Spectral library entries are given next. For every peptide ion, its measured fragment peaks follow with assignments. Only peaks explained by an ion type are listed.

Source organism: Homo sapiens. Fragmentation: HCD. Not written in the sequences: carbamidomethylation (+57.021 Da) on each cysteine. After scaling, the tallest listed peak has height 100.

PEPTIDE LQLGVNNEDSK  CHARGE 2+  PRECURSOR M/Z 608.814
129.103	7% y1-H2O,
143.119	2% LG-CO internal,
147.114	4% y1,
171.114	2% LG internal,
214.156	8% a2,
225.125	27% b2-NH3,
229.094	2% NN internal,
234.146	13% y2,
242.151	87% b2,
270.184	2% LGV internal,
299.173	2% QLG internal,
349.174	7% y3,
355.236	7% b3,
412.258	2% b4,
460.206	2% y4-H2O,
473.165	4% NNED internal,
478.217	6% y4,
488.243	2% y9^2+,
543.269	9% y10-H2O^2+,
552.276	2% y10^2+,
575.237	2% y5-NH3,
592.259	10% y5,
689.280	5% y6-NH3,
706.304	29% y6,
805.372	10% y7,
844.385	2% y8-H2O,
845.365	4% y8-NH3,
862.394	63% y8,
957.460	5% y9-H2O,
958.457	7% y9-NH3,
975.480	100% y9,
1086.514	10% y10-NH3
Est. probability: 0.99

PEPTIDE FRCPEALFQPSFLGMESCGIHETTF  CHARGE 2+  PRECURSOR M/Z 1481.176
110.072	42% imm(H),
287.150	9% b2-NH3,
304.176	20% b2,
368.157	8% HET internal,
464.207	12% b3,
634.281	70% y5,
690.304	10% b5,
804.392	8% y7,
874.416	31% b7,
1021.479	32% b8,
1051.444	21% y9,
1121.556	16% a9,
1149.553	100% b9,
1180.492	10% y10,
1233.047	18% b21^2+,
1233.557	49% b21^2+ iso1,
1297.563	8% b22^2+,
1339.597	21% b23-NH3^2+,
1368.552	29% y12,
1390.109	17% b24-NH3^2+,
1398.619	10% b24^2+,
1399.119	23% y24-NH3^2+,
1463.632	7% y13-H2O,
1472.154	8% parent-H2O^2+,
1472.648	64% parent-NH3^2+,
1593.768	10% b13,
1812.795	33% y16,
1813.795	43% y16 iso1
Est. probability: 0.99

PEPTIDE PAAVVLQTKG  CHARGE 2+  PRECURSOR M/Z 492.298
141.102	78% a2,
143.118	8% AV-CO internal,
169.097	97% b2,
171.113	7% AV internal,
171.149	3% VV-CO internal,
186.123	4% y2-H2O,
199.145	3% VV internal,
204.134	21% y2,
213.159	3% VL internal,
240.134	100% b3,
242.150	14% LQ internal,
270.181	16% AVV internal,
287.171	6% y3-H2O,
305.182	65% y3,
311.207	37% a4,
339.203	45% b4,
341.220	13% VLQ internal,
343.197	3% LQT internal,
383.266	6% AVVL internal,
410.276	6% a5,
415.229	18% y4-H2O,
416.213	32% y4-NH3,
433.241	19% y4,
438.271	17% b5,
528.312	2% y5-H2O,
546.325	61% y5,
551.357	7% b6,
627.379	3% y6-H2O,
645.393	70% y6,
744.460	40% y7,
797.483	3% y8-H2O,
815.498	77% y8,
886.535	53% y9
Est. probability: 0.99

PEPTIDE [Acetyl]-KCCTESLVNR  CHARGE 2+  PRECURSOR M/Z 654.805
143.118	15% a1,
175.118	29% y1,
272.135	6% y2-NH3,
289.160	18% y2,
314.117	18% b2-NH3,
331.143	38% b2,
388.229	8% y3,
491.177	8% b3,
501.313	9% y4,
588.346	32% y5,
717.387	18% y6,
818.444	40% y7,
960.452	6% y8-H2O,
978.466	100% y8,
1138.490	33% y9
Est. probability: 0.98